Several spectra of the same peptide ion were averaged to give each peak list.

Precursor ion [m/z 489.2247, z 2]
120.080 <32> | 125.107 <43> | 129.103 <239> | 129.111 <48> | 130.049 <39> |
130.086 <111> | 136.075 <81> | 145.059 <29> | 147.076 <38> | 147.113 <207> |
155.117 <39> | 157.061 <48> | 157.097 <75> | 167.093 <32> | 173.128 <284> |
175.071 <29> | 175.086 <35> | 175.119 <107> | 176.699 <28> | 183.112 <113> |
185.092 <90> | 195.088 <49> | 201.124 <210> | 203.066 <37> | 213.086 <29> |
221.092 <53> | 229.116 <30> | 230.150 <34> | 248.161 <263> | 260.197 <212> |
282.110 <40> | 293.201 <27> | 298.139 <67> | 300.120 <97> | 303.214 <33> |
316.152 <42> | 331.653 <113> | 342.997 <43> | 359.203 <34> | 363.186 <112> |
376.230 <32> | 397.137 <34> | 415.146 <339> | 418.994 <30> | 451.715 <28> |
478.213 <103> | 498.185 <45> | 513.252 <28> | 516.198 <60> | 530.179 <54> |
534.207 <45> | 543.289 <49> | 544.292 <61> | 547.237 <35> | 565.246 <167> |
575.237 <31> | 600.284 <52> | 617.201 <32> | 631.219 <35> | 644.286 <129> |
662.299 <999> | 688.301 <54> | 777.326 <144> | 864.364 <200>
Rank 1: LSDPSDDTK
Posterior probability: 99%
Modifications: none
Elemental formula: C39H64N10O19
Theoretical neutral mass: 976.4349 Da
Intensity explained: 72%
Backbone bonds with an ion: 8 of 8
From protein: Desmoplakin (DSP, P15924)
Taxon: Homo sapiens
Stretches of unproven order: none
Annotated peaks: 129.10 (y1-H2O); 130.09 (y1-NH3); 147.11 (y1); 157.10 (PS-CO internal); 173.13 (a2); 175.07 (SD-CO internal); 183.11 (b2-H2O); 185.09 (PS internal); 201.12 (b2); 203.07 (SD internal); 213.09 (DP internal); 230.15 (y2-H2O); 248.16 (y2); 282.11 (SDP-H2O internal); 298.14 (b3-H2O); 300.12 (SDP internal); 316.15 (b3); 331.65 (y6++); 363.19 (y3); 415.15 (DPSD internal); 478.21 (y4); 516.20 (PSDDT internal); 547.24 (y5-H2O); 565.25 (y5); 644.29 (y6-H2O); 662.30 (y6); 777.33 (y7); 864.36 (y8)

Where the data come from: The sample was prepared from Homo sapiens. Fragmentation | HCD.